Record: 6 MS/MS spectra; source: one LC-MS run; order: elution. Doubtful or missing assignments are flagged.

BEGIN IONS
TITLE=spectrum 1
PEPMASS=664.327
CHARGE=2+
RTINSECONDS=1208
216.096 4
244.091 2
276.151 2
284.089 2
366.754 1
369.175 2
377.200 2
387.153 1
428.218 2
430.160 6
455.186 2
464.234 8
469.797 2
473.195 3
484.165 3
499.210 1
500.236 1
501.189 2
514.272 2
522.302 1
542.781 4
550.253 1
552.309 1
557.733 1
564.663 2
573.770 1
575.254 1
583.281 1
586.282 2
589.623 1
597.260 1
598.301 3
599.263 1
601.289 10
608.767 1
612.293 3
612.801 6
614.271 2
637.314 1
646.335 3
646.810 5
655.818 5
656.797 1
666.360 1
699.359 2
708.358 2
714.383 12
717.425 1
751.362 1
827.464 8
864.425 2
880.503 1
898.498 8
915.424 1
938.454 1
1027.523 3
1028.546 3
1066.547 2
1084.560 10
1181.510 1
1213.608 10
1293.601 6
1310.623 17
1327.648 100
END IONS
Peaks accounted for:
- y2, 276.151
- y3, 377.200
- y4, 464.234
- y5, 601.289
- y6, 714.383
- y7, 827.464
- y8, 898.498
- y9, 1027.523
- y9^2+, 514.272
- y10, 1084.560
- y10^2+, 542.781
- y11, 1213.608
- b2, 244.091
- b4, 430.160
- b5, 501.189
- b6, 614.271
- b8, 864.425
- y5-H2O, 583.281
- y8-H2O, 880.503
- y10-H2O, 1066.547
- y11-H2O^2+, 598.301
- b3-NH3, 284.089
- b5-NH3, 484.165
- b6-NH3, 597.260
- a2, 216.096
- a5, 473.195
- a6, 586.282
- p-NH3^2+, 655.818
- p, 1327.648
- internal Q[+0.9840]GEA, 387.153
- internal HSTE, 455.186
Assignment: NQ[+0.9840]GEAILHSTEK
Probability: 95%

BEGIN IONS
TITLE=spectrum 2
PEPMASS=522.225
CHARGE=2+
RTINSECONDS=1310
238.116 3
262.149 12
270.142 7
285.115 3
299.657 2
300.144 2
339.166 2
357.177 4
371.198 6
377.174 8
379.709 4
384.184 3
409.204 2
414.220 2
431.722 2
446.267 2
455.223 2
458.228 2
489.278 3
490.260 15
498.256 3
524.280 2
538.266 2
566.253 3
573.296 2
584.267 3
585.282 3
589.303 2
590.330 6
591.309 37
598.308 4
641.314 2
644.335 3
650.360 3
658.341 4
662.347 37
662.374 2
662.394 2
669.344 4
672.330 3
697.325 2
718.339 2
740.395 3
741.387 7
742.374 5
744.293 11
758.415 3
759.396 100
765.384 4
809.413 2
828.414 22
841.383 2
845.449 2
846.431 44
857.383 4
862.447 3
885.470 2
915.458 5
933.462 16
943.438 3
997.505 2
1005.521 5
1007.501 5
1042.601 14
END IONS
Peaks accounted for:
- y2, 285.115
- y3, 384.184
- y4, 455.223
- y5, 584.267
- y6, 744.293
- y7, 857.383
- y5-H2O, 566.253
Assignment: ADLC[+57.0215]EAVHE
Probability: 90%

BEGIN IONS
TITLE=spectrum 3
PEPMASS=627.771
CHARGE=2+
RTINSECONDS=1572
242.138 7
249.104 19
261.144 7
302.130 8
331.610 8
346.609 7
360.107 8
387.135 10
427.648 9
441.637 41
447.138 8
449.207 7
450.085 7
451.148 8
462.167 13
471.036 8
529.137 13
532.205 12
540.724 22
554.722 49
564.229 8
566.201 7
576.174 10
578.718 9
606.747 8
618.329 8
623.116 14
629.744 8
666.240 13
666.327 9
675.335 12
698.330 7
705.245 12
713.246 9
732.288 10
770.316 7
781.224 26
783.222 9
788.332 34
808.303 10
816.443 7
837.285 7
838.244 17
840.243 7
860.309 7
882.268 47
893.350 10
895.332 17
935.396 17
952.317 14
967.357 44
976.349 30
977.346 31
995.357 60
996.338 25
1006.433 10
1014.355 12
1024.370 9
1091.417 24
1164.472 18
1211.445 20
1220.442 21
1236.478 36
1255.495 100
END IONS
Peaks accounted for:
- y2, 249.104
- b7, 788.332
- b8, 935.396
- b9, 1006.433
- y3-H2O, 302.130
- y4-H2O, 449.207
- y5-H2O, 564.229
- y7-H2O, 808.303
- y8-H2O, 895.332
- y9-H2O, 1024.370
- b7-H2O, 770.316
Assignment: VIESDEDFATE
Probability: 70%
Competing matches: other - 30%

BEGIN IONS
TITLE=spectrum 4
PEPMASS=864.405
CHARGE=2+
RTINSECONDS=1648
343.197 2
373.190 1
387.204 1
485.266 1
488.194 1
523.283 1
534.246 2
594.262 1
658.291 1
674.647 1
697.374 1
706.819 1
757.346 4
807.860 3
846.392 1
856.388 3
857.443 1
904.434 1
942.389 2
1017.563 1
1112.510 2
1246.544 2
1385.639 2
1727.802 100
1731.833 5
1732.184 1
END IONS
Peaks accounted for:
- y9, 942.389
- y11, 1112.510
- y14, 1385.639
- y15^2+, 757.346
- y16^2+, 807.860
- b3, 343.197
- b5, 485.266
- b9, 857.443
- p, 1727.802
Assignment: LTQAAMGIAQTAGEEAK with a potassium ion in place of a proton (+37.956 Da) (unlocalised)
Probability: 40%
Competing matches: other - 60%

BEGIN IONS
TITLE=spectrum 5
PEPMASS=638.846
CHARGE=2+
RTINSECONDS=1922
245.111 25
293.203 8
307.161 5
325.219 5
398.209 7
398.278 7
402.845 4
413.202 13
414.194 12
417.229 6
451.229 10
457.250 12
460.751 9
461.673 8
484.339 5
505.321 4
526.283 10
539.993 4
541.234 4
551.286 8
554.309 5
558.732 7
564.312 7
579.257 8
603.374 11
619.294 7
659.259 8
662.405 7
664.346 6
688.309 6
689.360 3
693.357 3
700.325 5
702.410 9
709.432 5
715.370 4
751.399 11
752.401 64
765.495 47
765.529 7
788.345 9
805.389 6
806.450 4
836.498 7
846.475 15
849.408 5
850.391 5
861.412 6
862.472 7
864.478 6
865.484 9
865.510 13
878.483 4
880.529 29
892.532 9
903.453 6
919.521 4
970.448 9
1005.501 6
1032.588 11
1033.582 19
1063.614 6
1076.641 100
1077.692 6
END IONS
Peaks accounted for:
- y2, 245.111
- y4, 413.202
- y5, 526.283
- b6, 551.286
- b8, 751.399
- b9, 864.478
- b11, 1032.588
- b9-H2O, 846.475
Assignment: LTGAHASLIPAPE
Probability: 50%
Competing matches: other - 50%

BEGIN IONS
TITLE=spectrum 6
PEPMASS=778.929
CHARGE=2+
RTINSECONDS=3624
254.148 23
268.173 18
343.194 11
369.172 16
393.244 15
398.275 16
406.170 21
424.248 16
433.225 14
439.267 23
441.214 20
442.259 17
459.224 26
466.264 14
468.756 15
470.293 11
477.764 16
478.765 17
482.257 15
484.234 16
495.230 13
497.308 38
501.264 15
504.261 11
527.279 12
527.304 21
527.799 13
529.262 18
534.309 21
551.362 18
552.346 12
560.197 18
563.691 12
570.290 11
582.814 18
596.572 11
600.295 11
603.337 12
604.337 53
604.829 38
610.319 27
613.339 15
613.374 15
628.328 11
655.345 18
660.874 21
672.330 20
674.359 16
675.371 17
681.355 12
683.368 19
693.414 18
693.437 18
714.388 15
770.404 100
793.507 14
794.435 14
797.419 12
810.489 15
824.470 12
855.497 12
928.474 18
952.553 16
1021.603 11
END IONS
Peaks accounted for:
- y4, 433.225
- y5, 504.261
- y6, 603.337
- y7, 674.359
- b6, 529.262
- b7, 628.328
- b9, 770.404
- b3-H2O, 254.148
- b4-H2O, 369.172
- b7-H2O, 610.319
- b8-H2O, 681.355
- a6, 501.264
- internal AVAT, 343.194
Assignment: TVADAAVAALAVATLAE
Probability: 90%

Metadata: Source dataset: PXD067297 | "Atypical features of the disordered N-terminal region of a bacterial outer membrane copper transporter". Organism of origin: Caulobacter vibrioides NA1000. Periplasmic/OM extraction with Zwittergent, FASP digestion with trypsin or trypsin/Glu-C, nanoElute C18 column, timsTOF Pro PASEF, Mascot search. Sample conditions: strain: NA1000; medium: PYE. Cleavage enzyme: trypsin. Measurements were performed with timsTOF Pro as the instrument.